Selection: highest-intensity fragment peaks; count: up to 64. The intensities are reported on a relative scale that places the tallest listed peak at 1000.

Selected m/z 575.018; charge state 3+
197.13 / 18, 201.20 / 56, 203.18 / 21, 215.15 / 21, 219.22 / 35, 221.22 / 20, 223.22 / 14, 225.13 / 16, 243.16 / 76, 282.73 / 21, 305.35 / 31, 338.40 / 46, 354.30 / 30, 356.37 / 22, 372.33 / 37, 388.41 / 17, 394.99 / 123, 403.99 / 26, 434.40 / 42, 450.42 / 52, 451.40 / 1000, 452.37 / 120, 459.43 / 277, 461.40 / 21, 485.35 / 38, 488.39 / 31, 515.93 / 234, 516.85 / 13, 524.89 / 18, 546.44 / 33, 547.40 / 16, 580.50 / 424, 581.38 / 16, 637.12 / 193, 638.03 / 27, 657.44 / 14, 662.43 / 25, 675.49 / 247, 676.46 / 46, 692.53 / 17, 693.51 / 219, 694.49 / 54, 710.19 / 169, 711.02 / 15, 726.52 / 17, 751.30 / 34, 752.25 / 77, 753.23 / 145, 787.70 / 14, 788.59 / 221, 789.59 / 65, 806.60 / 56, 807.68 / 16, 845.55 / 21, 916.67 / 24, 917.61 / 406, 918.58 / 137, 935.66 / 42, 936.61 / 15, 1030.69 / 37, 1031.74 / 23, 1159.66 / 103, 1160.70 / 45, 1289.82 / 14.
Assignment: (+304.21)-EQIIELELK(+304.21)
Confidence: 99%
Mods: an iTRAQ 8-plex tag on the N-terminus and an iTRAQ 8-plex tag on K9 | Molecular formula: C64[13C]14H135N17[15N]2O23 | Calculated mass: 1722.0389 Da | Intensity explained: 75% | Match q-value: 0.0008 | Precursor neutral mass: 1722.032 Da
Peak labels: 451.40 is y(1); 282.73 is y(2)^2; 693.51 is y(3); 806.60 is y(4); 403.99 is y(4)^2; 935.66 is y(5); 1289.82 is y(8); 675.49 is b(3); 788.59 is b(4); 917.61 is b(5); 1030.69 is b(6); 1159.66 is b(7); 580.50 is b(7)^2; 637.12 is b(8)^2; 546.44 is y(2)-H2O; 450.42 is b(5)-H2O^2; 394.99 is b(4)^2 or y(4)-H2O^2; 459.43 is b(5)^2 or y(5)-H2O^2; 515.93 is b(6)^2 or y(6)-H2O^2; 452.37 is y(1)+i; 547.40 is y(2)-H2O+i; 694.49 is y(3)+i; 807.68 is y(4)+i; 918.58 is b(5)+i; 936.61 is y(5)+i; 1160.70 is b(7)+i

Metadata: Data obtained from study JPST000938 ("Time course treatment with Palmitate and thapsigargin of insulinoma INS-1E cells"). Taxonomy: Rattus rattus. Conditions of this sample: material: INS-1E insulinoma cells; strain: INS-1E. Digestion of the proteins employed trypsin. Instrument used: LTQ Orbitrap Velos. Fragmentation used: CID. Fragment masses are of low resolution, good to about 0.5 m/z.